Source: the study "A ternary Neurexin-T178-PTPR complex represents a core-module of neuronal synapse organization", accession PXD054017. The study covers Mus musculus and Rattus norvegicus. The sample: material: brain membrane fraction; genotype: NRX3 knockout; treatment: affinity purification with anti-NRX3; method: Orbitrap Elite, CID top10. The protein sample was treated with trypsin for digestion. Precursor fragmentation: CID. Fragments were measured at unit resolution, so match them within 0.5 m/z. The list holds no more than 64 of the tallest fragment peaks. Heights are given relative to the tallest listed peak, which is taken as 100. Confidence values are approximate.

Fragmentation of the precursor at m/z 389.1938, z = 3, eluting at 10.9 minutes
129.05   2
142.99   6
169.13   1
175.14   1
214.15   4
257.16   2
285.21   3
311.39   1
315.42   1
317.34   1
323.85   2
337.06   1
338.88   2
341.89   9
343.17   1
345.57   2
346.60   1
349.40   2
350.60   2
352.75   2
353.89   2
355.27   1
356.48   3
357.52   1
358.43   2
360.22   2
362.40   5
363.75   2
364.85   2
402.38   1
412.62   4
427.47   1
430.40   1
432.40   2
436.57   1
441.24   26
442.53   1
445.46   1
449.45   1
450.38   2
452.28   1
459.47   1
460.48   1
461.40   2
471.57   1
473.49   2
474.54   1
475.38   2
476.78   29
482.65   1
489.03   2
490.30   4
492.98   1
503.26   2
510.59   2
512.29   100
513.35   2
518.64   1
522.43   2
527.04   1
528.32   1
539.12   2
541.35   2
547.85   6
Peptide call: AAAAGPGAASEHR [99%]
PTMs: none
Elemental formula: C47H76N18O17
Precursor error: -3.4 ppm
Backbone bonds with an ion: 5 of 12
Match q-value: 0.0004
Stretches of unproven order: G5-S10, E11-R13
Fragment ions:
- y3, 441.24
- y10++, 476.78
- y11++, 512.29
- y11+++, 341.89
- y12++, 547.85
- b3, 214.15
- b4, 285.21